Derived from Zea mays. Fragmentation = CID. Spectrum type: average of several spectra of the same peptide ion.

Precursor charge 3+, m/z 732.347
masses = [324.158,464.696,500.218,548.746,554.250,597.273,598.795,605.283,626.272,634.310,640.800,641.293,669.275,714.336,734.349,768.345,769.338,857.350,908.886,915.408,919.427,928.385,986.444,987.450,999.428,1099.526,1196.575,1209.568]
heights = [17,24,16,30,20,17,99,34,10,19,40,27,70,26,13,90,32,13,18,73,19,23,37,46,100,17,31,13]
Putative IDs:
- GDGKPGESEAAPLAFVDETAPH	0.99
Mods: none
Calculated monoisotopic mass: 2194.0178 Da
Bond coverage: 13 of 21
Fragment annotation:
* 324.158 = y3
* 464.696 = b10^2
* 500.218 = b11^2
* 548.746 = b12^2
* 554.250 = y5
* 598.795 = y11^2
* 605.283 = b13^2
* 634.310 = y12^2
* 640.800 = b14^2
* 641.293 = b7
* 669.275 = y6
* 714.336 = b15^2
* 734.349 = y14^2
* 768.345 = y7
* 769.338 = y7 isotope
* 857.350 = b9
* 915.408 = y8
* 919.427 = y18^2
* 928.385 = b10
* 986.444 = y9
* 999.428 = b11
* 1099.526 = y10
* 1196.575 = y11
* 1209.568 = b13